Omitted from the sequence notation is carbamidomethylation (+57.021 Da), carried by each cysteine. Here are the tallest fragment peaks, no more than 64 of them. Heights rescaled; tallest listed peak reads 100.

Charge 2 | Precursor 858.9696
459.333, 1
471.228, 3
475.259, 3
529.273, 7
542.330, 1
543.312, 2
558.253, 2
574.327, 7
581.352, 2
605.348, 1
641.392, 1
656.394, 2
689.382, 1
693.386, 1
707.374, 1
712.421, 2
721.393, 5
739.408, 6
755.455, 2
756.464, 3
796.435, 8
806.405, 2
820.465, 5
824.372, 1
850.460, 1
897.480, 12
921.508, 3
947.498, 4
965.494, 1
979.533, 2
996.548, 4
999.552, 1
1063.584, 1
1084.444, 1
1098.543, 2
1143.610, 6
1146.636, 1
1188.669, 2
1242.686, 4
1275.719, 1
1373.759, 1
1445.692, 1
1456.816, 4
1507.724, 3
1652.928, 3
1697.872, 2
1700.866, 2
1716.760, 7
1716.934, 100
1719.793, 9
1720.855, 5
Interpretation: LM[Oxidation]K[hydroxyisobutyryl]VFVTGPLPAEGR
Probability correct: 0.90
Modifications: oxidation on M2 and hydroxyisobutyrylation on K3 | Formula: C78H129N19O22S | Calculated monoisotopic mass: 1715.9280 Da | Mass error: -2.0 ppm | Bond coverage: 8 of 14 | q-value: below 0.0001 | From protein: Glyoxylate reductase/hydroxypyruvate reductase (Grhpr, Q91Z53) | Organism: Mus musculus | Neutral mass: 1715.925 Da | Order not fixed by the main ion series: L1-M2, P9-L10, P11-R15
Marked peaks:
y5	529.273
y7	739.408
y8	796.435
y9	897.480
y10	996.548
y11	1143.610
y12	1242.686
y13	1456.816
b3	475.259
b4	574.327
b5	721.393
b6	820.465
b7	921.508
b10	1188.669
b6-CH4SO	756.464
precursor-NH3(2+)	850.460
precursor	1716.934

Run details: This one is from Mus musculus. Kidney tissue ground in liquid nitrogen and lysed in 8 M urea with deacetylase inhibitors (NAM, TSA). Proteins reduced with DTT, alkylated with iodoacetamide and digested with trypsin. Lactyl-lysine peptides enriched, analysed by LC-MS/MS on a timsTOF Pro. The sample: material: kidney. Enzyme used for proteolysis: trypsin. Run on timsTOF Pro. Fragments with a clear isotope pattern were recalculated as singly charged ions.